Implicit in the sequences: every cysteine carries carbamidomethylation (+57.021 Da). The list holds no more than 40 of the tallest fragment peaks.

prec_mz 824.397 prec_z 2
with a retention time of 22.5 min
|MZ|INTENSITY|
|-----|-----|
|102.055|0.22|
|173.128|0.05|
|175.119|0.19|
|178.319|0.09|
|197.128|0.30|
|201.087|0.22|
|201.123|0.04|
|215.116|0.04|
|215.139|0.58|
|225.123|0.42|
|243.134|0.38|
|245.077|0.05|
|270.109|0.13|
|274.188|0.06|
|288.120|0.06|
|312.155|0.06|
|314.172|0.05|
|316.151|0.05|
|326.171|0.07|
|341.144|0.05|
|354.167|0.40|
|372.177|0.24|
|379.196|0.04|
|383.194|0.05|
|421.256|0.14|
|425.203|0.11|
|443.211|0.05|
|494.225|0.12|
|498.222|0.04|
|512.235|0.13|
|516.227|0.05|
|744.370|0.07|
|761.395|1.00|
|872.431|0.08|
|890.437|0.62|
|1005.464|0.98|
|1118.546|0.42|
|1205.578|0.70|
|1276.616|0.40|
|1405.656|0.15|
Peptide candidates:
* ELEASLDEPNEFVR, 0.99
Modified residues: none
Share of listed intensity explained: 92%
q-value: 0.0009
From protein: Nuclear pore complex protein Nup98-Nup96 (nup98l.L, A0A8J1MAR3)
Organism: Xenopus laevis
Fragment ions: {"a_1": 102.055, "int(SL-CO)": 173.128, "y_1": 175.119, "int(EA)": 201.087, "int(SL)": 201.123, "a_2": 215.139, "b_2-H2O": 225.123, "b_2": 243.134, "int(DE)": 245.077, "int(EAS-H2O)": 270.109, "y_2": 274.188, "int(EAS)": 288.120, "int(LEA)": 314.172, "int(SLD)": 316.151, "int(EPN)": 341.144, "b_3-H2O": 354.167, "b_3": 372.177, "y_3": 421.256, "b_4-H2O": 425.203, "b_4": 443.211, "y_8-H2O++": 494.225, "b_5-H2O": 512.235, "y_6-NH3": 744.370, "y_6": 761.395, "y_7-H2O": 872.431, "y_7": 890.437, "y_8": 1005.464, "y_9": 1118.546, "y_10": 1205.578, "y_11": 1276.616, "y_12": 1405.656}

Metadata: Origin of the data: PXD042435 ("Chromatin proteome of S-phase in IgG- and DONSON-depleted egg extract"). In terms of species, the sample is from Xenopus laevis. The sample: material: egg extract replicating chromatin; fraction: band 06. The sample was digested using trypsin. Mass spectrometer used: Orbitrap Fusion Lumos.